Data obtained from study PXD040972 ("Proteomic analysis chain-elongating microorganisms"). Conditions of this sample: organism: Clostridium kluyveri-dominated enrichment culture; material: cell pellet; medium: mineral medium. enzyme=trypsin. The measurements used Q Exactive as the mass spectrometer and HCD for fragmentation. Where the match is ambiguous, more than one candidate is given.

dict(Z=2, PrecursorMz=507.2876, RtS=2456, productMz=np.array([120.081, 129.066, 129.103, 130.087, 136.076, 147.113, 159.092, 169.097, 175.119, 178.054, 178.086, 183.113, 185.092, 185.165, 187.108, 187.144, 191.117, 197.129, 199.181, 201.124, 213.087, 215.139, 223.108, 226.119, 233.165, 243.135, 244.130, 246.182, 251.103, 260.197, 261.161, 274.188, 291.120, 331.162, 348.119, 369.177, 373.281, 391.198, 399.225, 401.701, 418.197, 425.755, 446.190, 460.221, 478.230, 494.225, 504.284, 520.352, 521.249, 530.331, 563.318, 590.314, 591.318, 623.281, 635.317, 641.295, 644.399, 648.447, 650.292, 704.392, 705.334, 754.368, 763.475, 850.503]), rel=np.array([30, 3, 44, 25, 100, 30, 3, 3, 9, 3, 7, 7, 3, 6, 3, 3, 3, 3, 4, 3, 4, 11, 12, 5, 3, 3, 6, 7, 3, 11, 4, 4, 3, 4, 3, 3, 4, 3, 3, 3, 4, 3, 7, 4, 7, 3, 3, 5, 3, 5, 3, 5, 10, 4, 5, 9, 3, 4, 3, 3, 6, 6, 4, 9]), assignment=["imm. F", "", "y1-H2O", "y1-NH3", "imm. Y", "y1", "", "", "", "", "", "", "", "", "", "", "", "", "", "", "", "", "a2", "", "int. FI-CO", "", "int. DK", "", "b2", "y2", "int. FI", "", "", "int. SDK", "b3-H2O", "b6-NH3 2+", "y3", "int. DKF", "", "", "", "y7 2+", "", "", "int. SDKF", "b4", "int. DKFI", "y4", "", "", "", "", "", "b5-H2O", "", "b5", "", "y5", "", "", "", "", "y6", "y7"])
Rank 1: YSDKFIIK
Assignment confidence: 99%
Calculated monoisotopic mass: 1012.5593 Da | Precursor mass error: +1.3 ppm | Intensity explained: 66% | Bond coverage: 7 of 7 | Precursor neutral mass: 1012.561 Da